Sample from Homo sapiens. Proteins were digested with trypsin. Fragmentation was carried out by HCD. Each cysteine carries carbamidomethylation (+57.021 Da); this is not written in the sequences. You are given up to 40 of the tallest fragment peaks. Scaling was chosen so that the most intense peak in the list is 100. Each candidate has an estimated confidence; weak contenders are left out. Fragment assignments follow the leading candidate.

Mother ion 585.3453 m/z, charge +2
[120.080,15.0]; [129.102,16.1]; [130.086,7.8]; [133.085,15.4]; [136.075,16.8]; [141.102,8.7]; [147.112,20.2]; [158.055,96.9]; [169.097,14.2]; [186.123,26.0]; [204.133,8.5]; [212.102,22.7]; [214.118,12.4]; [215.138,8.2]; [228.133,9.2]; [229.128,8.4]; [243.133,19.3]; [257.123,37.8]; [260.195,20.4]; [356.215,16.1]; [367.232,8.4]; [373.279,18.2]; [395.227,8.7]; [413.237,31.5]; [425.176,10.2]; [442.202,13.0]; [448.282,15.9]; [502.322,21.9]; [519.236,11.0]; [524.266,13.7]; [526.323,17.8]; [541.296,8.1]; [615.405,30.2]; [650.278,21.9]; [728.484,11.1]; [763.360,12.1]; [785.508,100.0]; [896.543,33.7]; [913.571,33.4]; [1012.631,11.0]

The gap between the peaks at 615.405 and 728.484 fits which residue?
The spacing comes out at 113.079. That corresponds to leucine or isoleucine (L/I), residue mass 113.084.

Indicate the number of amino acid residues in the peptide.
Residues: 10.

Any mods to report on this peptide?
Yes. Modification entry: carbamylation on the N-terminus.

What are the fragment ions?
147.112 -> y(1) | 260.195 -> y(2) | 373.279 -> y(3) | 502.322 -> y(4) | 615.405 -> y(5) | 728.484 -> y(6) | 785.508 -> y(7) | 913.571 -> y(8) | 1012.631 -> y(9) | 158.055 -> b(1) | 257.123 -> b(2) | 442.202 -> b(4) | 129.102 -> y(1)-H2O | 130.086 -> y(1)-NH3 | 896.543 -> y(8)-NH3 | 448.282 -> y(8)-H2O²⁺ | 425.176 -> b(4)-NH3 | 229.128 -> a(2) | 215.138 -> internal-IE-CO | 228.133 -> internal-VQ | 243.133 -> internal-IE | 356.215 -> internal-IIE | 413.237 -> internal-GIIE

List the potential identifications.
{"[Carbamyl]-NVQGIIEILK": "very strong"}

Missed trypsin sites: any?
No missed cleavages.

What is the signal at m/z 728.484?
Peak m/z 728.484 -> y(6): the last 6 residues (IIEILK), charge 1+.

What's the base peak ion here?
m/z 785.508 is y(7): the last 7 residues (GIIEILK), charge 1+.

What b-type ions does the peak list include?
b1, b2 and b4.